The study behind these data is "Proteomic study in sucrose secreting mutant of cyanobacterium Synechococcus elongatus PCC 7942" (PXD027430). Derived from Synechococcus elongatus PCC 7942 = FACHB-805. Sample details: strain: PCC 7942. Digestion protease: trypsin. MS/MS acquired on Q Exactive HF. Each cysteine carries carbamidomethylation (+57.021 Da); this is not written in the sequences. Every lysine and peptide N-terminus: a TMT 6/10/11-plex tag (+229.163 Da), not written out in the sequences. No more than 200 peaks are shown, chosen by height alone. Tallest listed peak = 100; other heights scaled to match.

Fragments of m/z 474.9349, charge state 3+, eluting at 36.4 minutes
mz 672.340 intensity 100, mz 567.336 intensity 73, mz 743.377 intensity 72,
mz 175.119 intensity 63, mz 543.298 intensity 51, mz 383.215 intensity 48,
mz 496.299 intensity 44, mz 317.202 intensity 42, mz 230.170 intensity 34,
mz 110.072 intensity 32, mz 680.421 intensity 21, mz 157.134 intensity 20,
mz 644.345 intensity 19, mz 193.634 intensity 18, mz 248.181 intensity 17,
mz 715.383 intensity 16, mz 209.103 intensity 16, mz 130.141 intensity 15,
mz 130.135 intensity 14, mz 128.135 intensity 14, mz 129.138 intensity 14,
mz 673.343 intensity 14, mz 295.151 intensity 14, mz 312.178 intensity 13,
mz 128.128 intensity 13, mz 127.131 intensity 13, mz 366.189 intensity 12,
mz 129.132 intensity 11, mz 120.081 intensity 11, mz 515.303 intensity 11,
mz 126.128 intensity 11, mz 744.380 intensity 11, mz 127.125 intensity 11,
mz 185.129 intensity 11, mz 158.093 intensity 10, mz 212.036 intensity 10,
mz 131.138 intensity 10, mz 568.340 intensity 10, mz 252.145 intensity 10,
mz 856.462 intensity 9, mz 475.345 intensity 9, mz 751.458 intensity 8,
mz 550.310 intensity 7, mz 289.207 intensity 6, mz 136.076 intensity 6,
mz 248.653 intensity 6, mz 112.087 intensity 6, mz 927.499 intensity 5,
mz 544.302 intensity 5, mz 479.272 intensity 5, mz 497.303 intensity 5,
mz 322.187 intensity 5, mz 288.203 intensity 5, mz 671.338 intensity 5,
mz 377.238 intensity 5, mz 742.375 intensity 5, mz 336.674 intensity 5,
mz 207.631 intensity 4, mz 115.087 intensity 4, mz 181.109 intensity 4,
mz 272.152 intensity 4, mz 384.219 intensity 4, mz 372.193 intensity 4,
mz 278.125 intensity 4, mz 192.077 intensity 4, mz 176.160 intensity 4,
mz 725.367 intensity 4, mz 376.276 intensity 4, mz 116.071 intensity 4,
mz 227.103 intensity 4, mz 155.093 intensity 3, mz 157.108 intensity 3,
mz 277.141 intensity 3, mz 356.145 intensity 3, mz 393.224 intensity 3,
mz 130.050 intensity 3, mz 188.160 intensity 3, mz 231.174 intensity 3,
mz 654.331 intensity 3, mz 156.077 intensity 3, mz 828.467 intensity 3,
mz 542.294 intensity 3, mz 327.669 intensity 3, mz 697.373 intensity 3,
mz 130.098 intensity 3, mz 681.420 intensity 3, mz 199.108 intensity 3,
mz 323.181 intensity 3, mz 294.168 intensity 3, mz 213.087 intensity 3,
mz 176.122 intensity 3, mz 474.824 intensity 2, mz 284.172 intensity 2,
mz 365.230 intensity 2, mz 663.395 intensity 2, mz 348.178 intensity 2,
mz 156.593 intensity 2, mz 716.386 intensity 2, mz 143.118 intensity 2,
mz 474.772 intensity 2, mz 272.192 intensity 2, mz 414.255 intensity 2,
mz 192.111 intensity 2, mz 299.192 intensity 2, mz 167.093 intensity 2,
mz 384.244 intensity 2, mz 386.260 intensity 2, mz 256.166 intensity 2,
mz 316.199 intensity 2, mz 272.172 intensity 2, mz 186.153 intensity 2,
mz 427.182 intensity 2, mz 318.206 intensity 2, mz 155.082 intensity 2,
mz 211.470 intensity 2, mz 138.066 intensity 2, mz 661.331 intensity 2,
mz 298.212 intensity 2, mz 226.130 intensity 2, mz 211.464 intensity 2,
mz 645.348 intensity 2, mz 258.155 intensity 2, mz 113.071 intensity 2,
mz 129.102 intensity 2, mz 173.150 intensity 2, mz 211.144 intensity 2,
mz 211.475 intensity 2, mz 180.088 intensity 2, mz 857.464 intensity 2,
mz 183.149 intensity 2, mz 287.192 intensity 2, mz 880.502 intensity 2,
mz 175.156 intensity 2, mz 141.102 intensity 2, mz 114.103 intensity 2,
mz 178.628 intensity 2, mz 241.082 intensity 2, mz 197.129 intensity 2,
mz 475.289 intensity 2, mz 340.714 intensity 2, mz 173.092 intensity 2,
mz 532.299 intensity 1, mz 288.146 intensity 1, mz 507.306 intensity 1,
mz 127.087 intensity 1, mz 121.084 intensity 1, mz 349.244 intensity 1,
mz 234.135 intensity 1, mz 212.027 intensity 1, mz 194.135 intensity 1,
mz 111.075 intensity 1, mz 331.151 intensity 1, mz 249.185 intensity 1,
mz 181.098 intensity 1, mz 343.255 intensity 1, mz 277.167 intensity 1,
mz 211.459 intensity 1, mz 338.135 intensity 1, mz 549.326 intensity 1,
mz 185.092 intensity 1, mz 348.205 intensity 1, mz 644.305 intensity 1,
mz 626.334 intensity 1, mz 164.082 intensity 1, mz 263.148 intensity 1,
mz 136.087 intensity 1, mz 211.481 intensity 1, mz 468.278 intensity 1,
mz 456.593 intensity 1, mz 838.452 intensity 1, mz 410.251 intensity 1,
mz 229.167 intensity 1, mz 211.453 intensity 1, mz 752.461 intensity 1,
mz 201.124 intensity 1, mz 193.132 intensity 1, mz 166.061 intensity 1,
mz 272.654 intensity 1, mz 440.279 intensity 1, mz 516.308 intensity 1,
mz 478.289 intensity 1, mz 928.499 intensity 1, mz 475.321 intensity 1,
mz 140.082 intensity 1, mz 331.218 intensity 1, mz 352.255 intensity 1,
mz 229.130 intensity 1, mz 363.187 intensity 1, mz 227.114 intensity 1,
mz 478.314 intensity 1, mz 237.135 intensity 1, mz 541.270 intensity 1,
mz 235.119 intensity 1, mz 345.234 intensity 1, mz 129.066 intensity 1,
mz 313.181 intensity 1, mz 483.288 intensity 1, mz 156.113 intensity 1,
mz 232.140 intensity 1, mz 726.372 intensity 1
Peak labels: 110.072 immonium H, 111.075 immonium H isotope, 112.087 immonium R-NH3, 126.128 tag reporter, 127.125 tag reporter, 127.131 tag reporter, 128.128 tag reporter, 128.135 tag reporter, 129.132 tag reporter, 129.138 tag reporter, 130.135 tag reporter, 130.141 tag reporter, 131.138 tag reporter, 156.593 y2++, 157.108 y1-H2O, 157.134 internal AL-CO, 158.093 y1-NH3, 175.119 y1, 176.122 y1 isotope, 181.109 internal AH-CO, 185.129 internal AL, 192.111 y3++, 199.108 internal PE-CO, 209.103 internal AH, 227.103 internal PE, 230.170 whole tag, 231.174 whole tag isotope, 248.653 y4++, 256.166 internal ALA, 284.172 y5++, 289.207 a1, 294.168 y2-H2O, 295.151 y2-NH3, 298.212 internal LAI, 312.178 y2, 313.181 y2 isotope, 317.202 b1, 318.206 b1 isotope, 322.187 internal IAH, 338.135 internal PEE-H2O, 340.714 y6++, 356.145 internal PEE, 366.189 y3-NH3, 383.215 y3, 384.219 y3 isotope, 386.260 a2, 393.224 internal AIAH, 414.255 b2, 427.182 internal PEEA, 478.289 y4-H2O, 479.272 y4-NH3, 496.299 y4, 497.303 y4 isotope, 515.303 a3, 516.308 a3 isotope, 543.298 b3, 544.302 b3 isotope, 550.310 y5-NH3, 567.336 y5, 568.340 y5 isotope, 644.345 a4, 645.348 a4 isotope, 654.331 b4-H2O, 663.395 y6-NH3, 672.340 b4, 673.343 b4 isotope, 680.421 y6, 681.420 y6 isotope, 715.383 a5, 716.386 a5 isotope, 725.367 b5-H2O, 726.372 b5-H2O isotope, 743.377 b5, 744.380 b5 isotope, 751.458 y7, 752.461 y7 isotope, 828.467 a6, 838.452 b6-H2O, 856.462 b6, 857.464 b6 isotope, 880.502 y8, 927.499 b7, 928.499 b7 isotope
Candidate: SPEEALAIAHR
P(correct): 99%
Lower-ranked matches: -
Modified residues: only the fixed ones | Formula: C59[13C]4H104N17[15N]O19 | Theoretical neutral mass: 1421.7830 Da | Intensity explained: 78% | Bonds covered: 10 of 10 | Protein: Carbamoyl phosphate synthase large chain (carB, Q31QC6) | Position in protein: 719-729 | Species: Synechococcus elongatus